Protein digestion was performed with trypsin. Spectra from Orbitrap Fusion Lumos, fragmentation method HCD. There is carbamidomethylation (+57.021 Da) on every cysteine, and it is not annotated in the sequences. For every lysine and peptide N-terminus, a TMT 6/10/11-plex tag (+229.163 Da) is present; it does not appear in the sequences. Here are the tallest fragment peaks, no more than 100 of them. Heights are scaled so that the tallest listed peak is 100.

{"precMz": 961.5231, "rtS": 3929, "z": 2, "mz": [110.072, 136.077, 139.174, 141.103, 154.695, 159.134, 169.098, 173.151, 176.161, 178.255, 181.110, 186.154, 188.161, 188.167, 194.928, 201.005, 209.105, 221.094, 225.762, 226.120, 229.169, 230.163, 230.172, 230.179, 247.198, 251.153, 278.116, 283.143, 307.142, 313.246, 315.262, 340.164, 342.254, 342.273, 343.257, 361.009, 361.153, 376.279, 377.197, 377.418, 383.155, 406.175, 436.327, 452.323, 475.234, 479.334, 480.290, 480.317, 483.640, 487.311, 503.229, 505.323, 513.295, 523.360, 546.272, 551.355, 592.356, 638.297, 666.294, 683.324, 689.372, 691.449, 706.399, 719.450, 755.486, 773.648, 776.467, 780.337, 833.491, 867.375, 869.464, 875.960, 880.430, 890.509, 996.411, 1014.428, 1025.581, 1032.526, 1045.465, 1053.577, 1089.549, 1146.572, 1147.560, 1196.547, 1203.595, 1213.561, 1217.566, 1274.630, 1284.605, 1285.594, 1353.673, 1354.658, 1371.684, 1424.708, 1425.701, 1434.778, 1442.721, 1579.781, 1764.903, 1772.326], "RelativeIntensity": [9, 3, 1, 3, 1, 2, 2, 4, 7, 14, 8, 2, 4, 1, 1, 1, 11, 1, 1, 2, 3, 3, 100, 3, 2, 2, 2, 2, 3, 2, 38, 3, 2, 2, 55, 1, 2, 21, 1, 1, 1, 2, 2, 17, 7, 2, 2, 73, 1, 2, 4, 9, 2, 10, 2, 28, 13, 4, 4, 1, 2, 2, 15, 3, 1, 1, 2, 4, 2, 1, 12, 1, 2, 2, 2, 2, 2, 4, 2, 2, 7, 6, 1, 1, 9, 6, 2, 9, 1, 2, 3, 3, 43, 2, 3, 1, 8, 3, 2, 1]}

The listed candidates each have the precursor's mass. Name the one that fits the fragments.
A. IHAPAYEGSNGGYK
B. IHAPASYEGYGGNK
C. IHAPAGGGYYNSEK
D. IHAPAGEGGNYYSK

Select C (IHAPAGGGYYNSEK). Ion types: b and y; matched: 10 for A, 10 for B, 21 for C and 12 for D.

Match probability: 0.99
Annotated peaks:
H immonium 110.072
Y immonium 136.077
internal AP-CO 141.103
internal AP 169.098
internal HA-CO 181.110
internal HA 209.105
internal GY 221.094
internal PAG 226.120
intact tag 230.172
internal YN 278.116
internal PAGG 283.143
a_1 315.262
internal PAGGG 340.164
b_1 343.257
y_1 376.279
internal HAPA 377.197
a_2 452.323
b_2 480.317
y_2-H2O 487.311
internal PAGGGY 503.229
y_2 505.323
a_3 523.360
b_3 551.355
y_3 592.356
y_4-NH3 689.372
a_5 691.449
y_4 706.399
b_5 719.450
b_6 776.467
b_7 833.491
y_5 869.464
b_8 890.509
a_9 1025.581
y_6 1032.526
b_9 1053.577
y_7 1089.549
y_8 1146.572
y_9 1203.595
y_10 1274.630
y_11-H2O 1353.673
y_11-NH3 1354.658
y_11 1371.684
y_12-H2O 1424.708
y_12-NH3 1425.701
y_12 1442.721
y_13 1579.781